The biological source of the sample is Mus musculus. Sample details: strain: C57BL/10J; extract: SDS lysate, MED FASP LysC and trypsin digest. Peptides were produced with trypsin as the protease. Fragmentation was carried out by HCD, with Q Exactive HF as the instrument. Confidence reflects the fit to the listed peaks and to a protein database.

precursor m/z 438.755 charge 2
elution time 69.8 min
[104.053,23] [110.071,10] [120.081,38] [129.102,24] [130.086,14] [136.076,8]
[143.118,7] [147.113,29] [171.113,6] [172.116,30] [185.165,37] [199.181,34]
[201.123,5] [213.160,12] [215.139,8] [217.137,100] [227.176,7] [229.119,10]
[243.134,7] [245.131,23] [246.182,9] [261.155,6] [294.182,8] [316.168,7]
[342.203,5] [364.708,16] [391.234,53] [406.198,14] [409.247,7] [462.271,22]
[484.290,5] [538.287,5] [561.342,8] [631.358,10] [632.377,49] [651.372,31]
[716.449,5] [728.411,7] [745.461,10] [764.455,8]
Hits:
1) MIAVAPFK 0.99
Modifications: none; Elemental formula: C42H69N9O9S; Calculated mass: 875.4939 Da; Explained intensity: 59%; Cleavages seen: 7 of 7; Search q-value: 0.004; From protein: Glutathione S-transferase A4 (Gsta4, P24472); Protein positions: 105-112; Observed mass: 875.495 Da; Order taken from the database: none
Peaks accounted for:
  104.053 imm(M)
  120.081 imm(F)
  129.102 y1-H2O
  130.086 y1-NH3
  143.118 internal AV-CO
  147.113 y1
  171.113 internal AV
  217.137 a2
  245.131 b2
  294.182 y2
  316.168 b3
  391.234 y3
  462.271 y4
  561.342 y5
  632.377 y6
  745.461 y7